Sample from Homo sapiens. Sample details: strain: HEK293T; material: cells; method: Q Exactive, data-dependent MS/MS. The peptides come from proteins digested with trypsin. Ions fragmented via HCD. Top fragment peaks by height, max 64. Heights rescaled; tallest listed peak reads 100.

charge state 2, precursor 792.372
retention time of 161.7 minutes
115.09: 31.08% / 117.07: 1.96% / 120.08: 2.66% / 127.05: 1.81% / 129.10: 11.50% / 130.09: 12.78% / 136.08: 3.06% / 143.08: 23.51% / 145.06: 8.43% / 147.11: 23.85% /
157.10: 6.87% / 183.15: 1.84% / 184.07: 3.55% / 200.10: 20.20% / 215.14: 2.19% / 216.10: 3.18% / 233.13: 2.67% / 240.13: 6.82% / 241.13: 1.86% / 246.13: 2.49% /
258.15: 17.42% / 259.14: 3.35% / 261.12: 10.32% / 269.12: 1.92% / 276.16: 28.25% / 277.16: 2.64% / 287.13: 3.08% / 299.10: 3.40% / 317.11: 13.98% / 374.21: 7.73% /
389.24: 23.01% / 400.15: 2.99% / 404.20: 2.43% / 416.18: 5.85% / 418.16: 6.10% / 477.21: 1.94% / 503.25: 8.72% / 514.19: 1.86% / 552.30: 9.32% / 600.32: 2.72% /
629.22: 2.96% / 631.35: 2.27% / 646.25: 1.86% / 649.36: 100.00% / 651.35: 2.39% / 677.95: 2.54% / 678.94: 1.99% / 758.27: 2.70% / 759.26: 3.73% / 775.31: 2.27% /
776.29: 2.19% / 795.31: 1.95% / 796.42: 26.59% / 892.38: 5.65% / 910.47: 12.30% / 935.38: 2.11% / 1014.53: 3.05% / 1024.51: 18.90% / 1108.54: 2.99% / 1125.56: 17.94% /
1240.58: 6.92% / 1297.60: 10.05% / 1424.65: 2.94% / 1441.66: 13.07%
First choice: (carb)-VGSGDTNNFPYLEK
Posterior probability: 0.99
Mods: carbamylation on the N-terminus
Molecular formula: C69H102N18O25
Matched intensity: 85%
Bond coverage: 13 of 13
Source protein: N-acetylneuraminate-9-phosphate synthase (NANS, Q9NR45)
Stretches of unproven order: none
Peak identities: 147.11 -> y1, 276.16 -> y2, 389.24 -> y3, 552.30 -> y4, 649.36 -> y5, 796.42 -> y6, 910.47 -> y7, 1024.51 -> y8, 1125.56 -> y9, 1240.58 -> y10, 1297.60 -> y11, 1441.66 -> y13, 143.08 -> b1, 200.10 -> b2, 287.13 -> b3, 935.38 -> b9, 129.10 -> y1-H2O, 130.09 -> y1-NH3, 258.15 -> y2-H2O, 631.35 -> y5-H2O, 1108.54 -> y9-NH3, 1424.65 -> y13-NH3, 269.12 -> b3-H2O, 115.09 -> a1, 259.14 -> a3, 117.07 -> internal GS-CO, 127.05 -> internal GS-H2O, 145.06 -> internal GS, 216.10 -> internal TN, 233.13 -> internal PY-CO, 261.12 -> internal PY, 277.16 -> internal YL, 317.11 -> internal GSGD, 374.21 -> internal PYL, 477.21 -> internal TNNF, 503.25 -> internal PYLE, 120.08 -> immonium F, 136.08 -> immonium Y